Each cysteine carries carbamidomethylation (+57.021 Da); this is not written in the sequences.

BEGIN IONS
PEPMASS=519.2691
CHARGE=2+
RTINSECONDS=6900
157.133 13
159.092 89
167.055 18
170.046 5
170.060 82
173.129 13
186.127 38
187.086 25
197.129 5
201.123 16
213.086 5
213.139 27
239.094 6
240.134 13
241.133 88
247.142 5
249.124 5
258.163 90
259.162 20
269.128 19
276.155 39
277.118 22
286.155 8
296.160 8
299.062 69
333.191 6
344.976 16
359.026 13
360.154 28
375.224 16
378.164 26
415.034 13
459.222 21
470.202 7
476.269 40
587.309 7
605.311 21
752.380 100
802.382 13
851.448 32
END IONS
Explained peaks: 752.380: y6, 258.163: a2, 159.092: imm(W), 476.269: y4, 276.155: y2, 851.448: y7, 360.154: internal-FET-H2O, 378.164: internal-FET, 277.118: internal-FE, 605.311: y5, 201.123: internal-TV, 375.224: y3, 173.129: internal-TV-CO, 286.155: b2, 587.309: y5-H2O, 249.124: internal-FE-CO, 247.142: internal-VF
Top candidate: WVFETVEK
Estimated confidence: 99%
Modifications: none
Calculated mass: 1036.5229 Da
Bond coverage: 6 of 7
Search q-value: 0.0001
Source protein: D-2-hydroxyglutarate dehydrogenase (PA0317, Q9I6H4)
Location: 405-412
Organism: Pseudomonas aeruginosa
Neutral mass: 1036.524 Da
Stretches of unproven order: E7-K8

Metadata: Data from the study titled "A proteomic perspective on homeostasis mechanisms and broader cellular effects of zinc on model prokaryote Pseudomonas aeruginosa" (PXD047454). Species sampled: Pseudomonas aeruginosa PAO1. Experimental condition: material: cells; medium: M9 minimal medium; time: 16 h (mid-log phase). Protein cleavage by trypsin. Spectra were acquired on Q Exactive.